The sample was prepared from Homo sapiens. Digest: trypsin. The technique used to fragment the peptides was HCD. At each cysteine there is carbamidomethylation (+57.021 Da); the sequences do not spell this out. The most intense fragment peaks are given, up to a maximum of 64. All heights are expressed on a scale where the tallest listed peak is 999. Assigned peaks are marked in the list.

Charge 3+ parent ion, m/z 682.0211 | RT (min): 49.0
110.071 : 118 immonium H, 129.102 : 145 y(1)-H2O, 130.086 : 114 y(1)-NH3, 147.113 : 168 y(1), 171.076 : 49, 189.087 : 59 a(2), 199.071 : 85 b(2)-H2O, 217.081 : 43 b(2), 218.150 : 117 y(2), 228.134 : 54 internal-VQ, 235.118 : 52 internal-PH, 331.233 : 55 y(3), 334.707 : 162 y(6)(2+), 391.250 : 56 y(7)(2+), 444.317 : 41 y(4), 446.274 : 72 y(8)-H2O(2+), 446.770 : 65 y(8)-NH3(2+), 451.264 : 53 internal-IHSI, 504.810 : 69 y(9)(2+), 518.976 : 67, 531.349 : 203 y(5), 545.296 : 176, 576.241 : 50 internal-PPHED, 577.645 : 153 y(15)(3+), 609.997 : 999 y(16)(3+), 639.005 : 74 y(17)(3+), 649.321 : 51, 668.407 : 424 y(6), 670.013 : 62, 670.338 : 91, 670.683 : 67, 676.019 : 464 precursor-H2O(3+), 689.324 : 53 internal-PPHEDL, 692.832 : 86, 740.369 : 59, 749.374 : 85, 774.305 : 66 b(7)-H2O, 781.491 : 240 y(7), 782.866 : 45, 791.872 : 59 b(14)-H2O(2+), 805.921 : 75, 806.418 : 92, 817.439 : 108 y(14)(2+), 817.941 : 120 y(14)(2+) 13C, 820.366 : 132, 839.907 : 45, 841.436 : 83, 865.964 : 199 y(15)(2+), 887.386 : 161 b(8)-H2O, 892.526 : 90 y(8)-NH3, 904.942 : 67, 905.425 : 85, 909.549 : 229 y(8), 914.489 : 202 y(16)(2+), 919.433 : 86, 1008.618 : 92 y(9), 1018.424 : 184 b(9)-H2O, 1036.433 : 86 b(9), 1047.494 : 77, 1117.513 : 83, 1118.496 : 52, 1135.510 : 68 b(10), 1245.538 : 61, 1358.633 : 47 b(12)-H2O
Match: ESPPHEDLMVQIHSILAK (confidence 0.99)
Protein's organism: Homo sapiens
Measured neutral mass: 2043.041 Da